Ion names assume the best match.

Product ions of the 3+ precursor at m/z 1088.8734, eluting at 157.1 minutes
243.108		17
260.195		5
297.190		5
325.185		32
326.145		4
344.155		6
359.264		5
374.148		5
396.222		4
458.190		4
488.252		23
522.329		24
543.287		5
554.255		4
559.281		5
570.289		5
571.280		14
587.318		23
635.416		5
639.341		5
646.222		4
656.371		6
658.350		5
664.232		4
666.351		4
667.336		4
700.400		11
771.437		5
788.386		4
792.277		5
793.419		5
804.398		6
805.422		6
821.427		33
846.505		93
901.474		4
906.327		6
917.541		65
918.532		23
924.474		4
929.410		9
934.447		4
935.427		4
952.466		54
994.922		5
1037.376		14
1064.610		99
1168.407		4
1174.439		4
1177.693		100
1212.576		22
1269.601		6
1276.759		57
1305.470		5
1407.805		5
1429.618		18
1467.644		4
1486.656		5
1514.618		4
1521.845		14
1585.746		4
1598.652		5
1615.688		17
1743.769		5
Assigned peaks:
1177.69 y10
1064.61 y9
846.51 y7
917.54 y8
1276.76 y11
952.47 b8
821.43 b7
325.19 internal PNI
522.33 y4
488.25 internal PNIY
587.32 internal PNIYV
1212.58 b10
1429.62 b12
1615.69 b14
243.11 internal QN
1521.85 y13
571.28 b5
700.40 internal PNIYVL
929.41 b16 2+
804.40 b7-NH3
344.16 b3
1269.60 b11
374.15 internal QNM
1407.81 y12
1598.65 b14-NH3
260.20 y2
543.29 a5
994.92 b17 2+
1743.77 b15
635.42 y5
1486.66 b13
359.26 y3
554.26 b5-NH3
458.19 b4
396.22 internal APNI
326.15 b3-H2O
924.47 a8
666.35 b6-H2O
934.45 b8-H2O
667.34 b6-NH3
935.43 b8-NH3
Assignment: NTQNLLHMPYGC[Carbamidomethyl]GEQNMVLFAPNIYVLK [99%]
Elemental formula: C146H226N38O41S3 | Calculated monoisotopic mass: 3263.5930 Da | Error: +1.6 ppm | Backbone bonds with an ion: 21 of 27

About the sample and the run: The enzyme used for digestion was trypsin. Instrument of acquisition: Q Exactive Plus.